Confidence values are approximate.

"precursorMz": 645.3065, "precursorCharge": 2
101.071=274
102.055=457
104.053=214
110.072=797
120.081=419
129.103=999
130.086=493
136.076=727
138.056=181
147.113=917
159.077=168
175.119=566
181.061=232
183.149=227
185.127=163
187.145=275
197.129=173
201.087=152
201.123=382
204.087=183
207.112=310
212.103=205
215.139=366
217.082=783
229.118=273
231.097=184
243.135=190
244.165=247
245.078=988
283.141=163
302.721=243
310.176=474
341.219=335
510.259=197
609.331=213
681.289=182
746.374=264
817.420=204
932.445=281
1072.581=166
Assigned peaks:
147.113	y_1 +K
310.176	y_2 +Y
510.259	y_4 +AE
609.331	y_5 +V
746.374	y_6 +H
817.420	y_7 +A
932.445	y_8 +D
245.078	b_2 +DE
681.289	b_6
129.103	y_1-18
130.086	y_1-17
217.082	a_2
201.087	internal AE
201.123	internal LD-28
215.139	internal EL-28
229.118	internal LD
243.135	internal EL
102.055	E immonium
110.072	H immonium
136.076	Y immonium
Interpretation: DELDAHVAEYK, probability 0.99
PTMs: none | Theoretical neutral mass: 1288.5935 Da | Backbone bonds with an ion: 8 of 10 | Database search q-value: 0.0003 | From protein: 2-oxoisovalerate dehydrogenase subunit alpha, mitochondrial (bckd-1A, O45924) | Species: Caenorhabditis elegans | Neutral mass: 1288.598 Da | Order not fixed by the main ion series: D1-E2, A8-E9

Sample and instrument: The study covers Caenorhabditis elegans and Homo sapiens. The digestion used trypsin. Which instrument and fragmentation? Q Exactive HF and HCD.